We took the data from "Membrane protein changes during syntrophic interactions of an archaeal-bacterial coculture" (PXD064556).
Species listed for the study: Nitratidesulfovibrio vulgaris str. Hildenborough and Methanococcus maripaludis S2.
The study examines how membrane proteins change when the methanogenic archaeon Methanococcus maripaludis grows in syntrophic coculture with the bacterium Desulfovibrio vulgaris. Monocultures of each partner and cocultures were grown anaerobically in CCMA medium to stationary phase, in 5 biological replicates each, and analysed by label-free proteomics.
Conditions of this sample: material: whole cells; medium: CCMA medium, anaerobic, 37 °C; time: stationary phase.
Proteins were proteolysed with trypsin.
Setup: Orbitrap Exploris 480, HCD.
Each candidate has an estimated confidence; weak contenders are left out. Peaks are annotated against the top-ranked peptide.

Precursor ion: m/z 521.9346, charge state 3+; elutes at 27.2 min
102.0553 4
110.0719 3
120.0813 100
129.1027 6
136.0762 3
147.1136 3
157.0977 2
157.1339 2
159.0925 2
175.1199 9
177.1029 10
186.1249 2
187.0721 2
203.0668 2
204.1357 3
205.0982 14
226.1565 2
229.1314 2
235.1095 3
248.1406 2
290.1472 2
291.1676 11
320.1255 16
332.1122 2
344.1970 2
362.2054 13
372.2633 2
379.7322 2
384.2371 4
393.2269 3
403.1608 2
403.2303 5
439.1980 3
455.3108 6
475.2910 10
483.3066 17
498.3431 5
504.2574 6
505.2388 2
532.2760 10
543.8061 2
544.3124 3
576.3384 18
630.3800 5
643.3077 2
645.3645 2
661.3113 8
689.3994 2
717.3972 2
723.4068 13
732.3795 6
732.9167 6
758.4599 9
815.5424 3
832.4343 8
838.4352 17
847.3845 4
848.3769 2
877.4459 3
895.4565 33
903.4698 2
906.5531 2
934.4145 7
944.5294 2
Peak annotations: y1 175.1199, y2 290.1472, y3 403.2303, y4 532.2760, y5 661.3113, y7 847.3845, y8 934.4145, b3 384.2371, b4 483.3066, b5 630.3800, b7 832.4343, b8 903.4698, y5-H2O 643.3077, a4 455.3108, int DA 187.0721, int SD 203.0668, int FS 235.1095, imm. E 102.0553, imm. F 120.0813
Putative peptide: RLNVFSDAEELDR
Reliability: near certain, 99%
Mass error: +8.4 ppm | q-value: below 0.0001 | Protein: Iron-sulfur cluster-binding protein (DVU_1782, Q72B56) | Location: 37-49